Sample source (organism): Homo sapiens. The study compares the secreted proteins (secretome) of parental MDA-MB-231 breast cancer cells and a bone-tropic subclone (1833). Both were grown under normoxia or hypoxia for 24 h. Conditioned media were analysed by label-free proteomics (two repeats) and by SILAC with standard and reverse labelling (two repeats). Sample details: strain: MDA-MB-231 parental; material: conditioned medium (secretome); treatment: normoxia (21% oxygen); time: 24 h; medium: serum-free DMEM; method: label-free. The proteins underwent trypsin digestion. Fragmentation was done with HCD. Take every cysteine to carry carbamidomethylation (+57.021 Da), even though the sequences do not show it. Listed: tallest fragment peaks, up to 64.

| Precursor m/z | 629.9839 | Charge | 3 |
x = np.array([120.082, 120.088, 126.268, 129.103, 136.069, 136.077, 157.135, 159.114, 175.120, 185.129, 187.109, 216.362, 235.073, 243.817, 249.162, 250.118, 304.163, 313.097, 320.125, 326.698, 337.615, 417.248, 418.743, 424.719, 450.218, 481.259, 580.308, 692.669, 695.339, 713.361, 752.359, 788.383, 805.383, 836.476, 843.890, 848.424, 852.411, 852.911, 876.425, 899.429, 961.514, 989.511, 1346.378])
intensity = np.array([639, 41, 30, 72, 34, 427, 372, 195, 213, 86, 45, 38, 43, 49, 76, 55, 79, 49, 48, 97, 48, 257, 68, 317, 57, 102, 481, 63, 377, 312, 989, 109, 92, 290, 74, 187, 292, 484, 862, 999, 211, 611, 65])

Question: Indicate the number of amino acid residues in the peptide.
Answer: 15 residues.

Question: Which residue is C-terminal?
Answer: Arginine, R.

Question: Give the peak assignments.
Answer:
- 175.120: y1 +R
- 304.163: y2 +E
- 417.248: y3 +I
- 580.308: y4 +Y
- 695.339: y5 +N[+0.9840]
- 752.359: y6 +G
- 899.429: y7 +F
- 450.218: y7^2
- 788.383: y12^2
- 852.411: y13^2 +Q
- 185.129: b2 +AL
- 713.361: b6
- 876.425: b7 +Y
- 989.511: b8 +I
- 843.890: y13-NH3^2
- 157.135: a2
- 848.424: a7
- 961.514: a8
- 320.125: int(FGN[+0.9840])
- 120.082: imm(F)
- 136.077: imm(Y)
- 852.911: y13^2 13C

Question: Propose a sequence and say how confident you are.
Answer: ALQERDYIFGN[+0.9840]YIER - 0.99

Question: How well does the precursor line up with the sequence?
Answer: The error is +7.2 ppm, given a calculated m/z of 629.9794.

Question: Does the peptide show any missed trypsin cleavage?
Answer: Yes, 1: after R5.

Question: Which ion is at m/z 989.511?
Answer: m/z 989.511 is labelled b8, which refers to the first 8 residues (ALQERDYI), charge 1+.